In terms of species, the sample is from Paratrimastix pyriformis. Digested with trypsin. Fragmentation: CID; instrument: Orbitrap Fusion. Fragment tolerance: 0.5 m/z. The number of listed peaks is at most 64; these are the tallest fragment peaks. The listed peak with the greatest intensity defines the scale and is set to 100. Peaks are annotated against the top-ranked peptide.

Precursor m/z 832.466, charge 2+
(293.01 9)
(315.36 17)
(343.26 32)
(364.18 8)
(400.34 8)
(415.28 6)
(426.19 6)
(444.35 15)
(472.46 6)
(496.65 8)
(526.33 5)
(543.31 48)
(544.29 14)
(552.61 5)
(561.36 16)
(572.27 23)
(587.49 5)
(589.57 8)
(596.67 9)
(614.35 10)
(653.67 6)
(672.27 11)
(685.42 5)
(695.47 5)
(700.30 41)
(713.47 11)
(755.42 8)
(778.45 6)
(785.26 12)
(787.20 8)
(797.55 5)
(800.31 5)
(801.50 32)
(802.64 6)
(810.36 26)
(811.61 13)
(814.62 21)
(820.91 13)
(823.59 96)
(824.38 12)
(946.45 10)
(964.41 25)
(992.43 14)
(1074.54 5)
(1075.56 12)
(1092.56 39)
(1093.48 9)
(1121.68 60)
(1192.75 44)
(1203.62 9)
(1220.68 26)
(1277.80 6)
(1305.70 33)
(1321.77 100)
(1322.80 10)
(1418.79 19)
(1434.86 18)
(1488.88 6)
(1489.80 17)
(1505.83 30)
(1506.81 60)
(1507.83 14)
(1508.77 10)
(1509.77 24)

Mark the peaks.
y4 472.46
y5 +A 543.31
y6 +E 672.27
y8 +EY 964.41
y9 +Q 1092.56
y10 +Q 1220.68
y11 +T 1321.77
b1 +[TMT6plex]-L 343.26
b2 +T 444.35
b3 +Q 572.27
b4 +Q 700.30
b6 +EY 992.43
b7 +E 1121.68
b8 +A 1192.75
b9 +L 1305.70
b10 +L 1418.79
b11 +A 1489.80
y5-NH3 526.33
y8-H2O 946.45
y9-H2O 1074.54
y9-NH3 1075.56
y10-NH3 1203.62
b2-H2O 426.19
a1 315.36
a5 801.50
a9 1277.80
p-H2O²⁺ 823.59
y9 M+1 1093.48
y11 M+1 1322.80

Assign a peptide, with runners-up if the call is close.
[TMT6plex]-LTQQEYEALLAR, high

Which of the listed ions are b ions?
b1, b2, b3, b4, b6, b7, b8, b9, b10 and b11.

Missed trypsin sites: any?
No, none.

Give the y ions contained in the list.
y4, y5, y6, y8, y9, y10 and y11.

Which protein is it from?
Uncharacterized protein (PAPYR_2214, A0ABQ8URX1), residues 240 to 251.